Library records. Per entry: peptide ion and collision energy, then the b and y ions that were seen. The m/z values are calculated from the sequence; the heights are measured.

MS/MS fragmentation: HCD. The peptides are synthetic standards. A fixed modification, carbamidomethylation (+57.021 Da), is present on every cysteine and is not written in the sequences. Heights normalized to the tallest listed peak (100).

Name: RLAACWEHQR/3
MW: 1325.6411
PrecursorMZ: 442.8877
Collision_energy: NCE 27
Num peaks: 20
175.12 45 y1
220.62 40 y3^2
303.18 31 y2
341.23 13 b3
378.18 18 y5^2
379.69 5 b6^2
412.27 48 b4
440.24 100 y3
444.21 5 b7^2
458.20 8 y6^2
512.74 11 b8^2
529.24 11 y8^2
569.28 68 y4
572.30 78 b5
576.77 8 b9^2
585.78 9 y9^2
755.36 25 y5
758.38 36 b6
887.42 20 b7
915.39 6 y6

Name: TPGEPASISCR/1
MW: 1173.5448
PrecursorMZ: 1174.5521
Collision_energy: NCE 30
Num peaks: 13
175.12 12 y1
256.13 5 b3
335.15 5 y2
385.17 9 b4
422.18 7 y3
535.27 6 y4
553.26 5 b6
622.30 9 y5
753.38 4 b8
790.39 100 y7
976.45 41 y9
1000.44 4 b10
1073.50 11 y10

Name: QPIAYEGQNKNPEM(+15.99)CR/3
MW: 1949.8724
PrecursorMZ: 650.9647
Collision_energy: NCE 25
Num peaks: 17
226.12 2 b2
339.20 2 b3
354.64 24 y5^2
411.67 6 y6^2
475.71 5 y7^2
482.18 5 y3
532.73 7 y8^2
596.76 4 y9^2
611.23 3 y4
625.27 52 y10^2
689.80 100 y11^2
708.28 42 y5
771.33 98 y12^2
806.85 72 y13^2
822.32 16 y6
863.39 32 y14^2
911.91 4 y15^2